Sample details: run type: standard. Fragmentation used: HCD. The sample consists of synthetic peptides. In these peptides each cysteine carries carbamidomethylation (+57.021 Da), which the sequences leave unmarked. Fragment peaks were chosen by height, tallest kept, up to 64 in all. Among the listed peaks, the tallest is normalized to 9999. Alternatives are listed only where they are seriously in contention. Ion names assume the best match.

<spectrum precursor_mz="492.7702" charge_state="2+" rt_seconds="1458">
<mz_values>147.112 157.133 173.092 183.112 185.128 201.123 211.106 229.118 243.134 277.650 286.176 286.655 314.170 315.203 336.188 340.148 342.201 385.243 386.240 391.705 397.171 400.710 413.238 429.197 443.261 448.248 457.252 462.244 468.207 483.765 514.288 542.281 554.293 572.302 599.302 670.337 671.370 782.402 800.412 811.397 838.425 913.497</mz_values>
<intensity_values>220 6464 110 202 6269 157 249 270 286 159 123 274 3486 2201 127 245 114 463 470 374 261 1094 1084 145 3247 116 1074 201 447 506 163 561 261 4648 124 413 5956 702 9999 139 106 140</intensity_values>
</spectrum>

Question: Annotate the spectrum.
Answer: y1 147.112, y3 315.203, y4 386.240, y5 443.261, y6 572.302, y6++ 286.655, y7 671.370, y7++ 336.188, y8 800.412, y8++ 400.710, y9 913.497, y9++ 457.252, b2 185.128, b3 314.170, b4 413.238, b5 542.281, b6 599.302, b7 670.337, b9 838.425, y2-NH3 201.123, y6-H2O 554.293, y6-H2O++ 277.650, y8-H2O 782.402, y8-H2O++ 391.705, y9-H2O++ 448.248, a2 157.133, a3 286.176, a4 385.243, a5 514.288, precursor-H2O++ 483.765, EV-H2O internal 211.106, EV internal 229.118, LE internal 243.134, LEV internal 342.201

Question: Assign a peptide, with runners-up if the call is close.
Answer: ALEVEGAPAK
Probability: 99%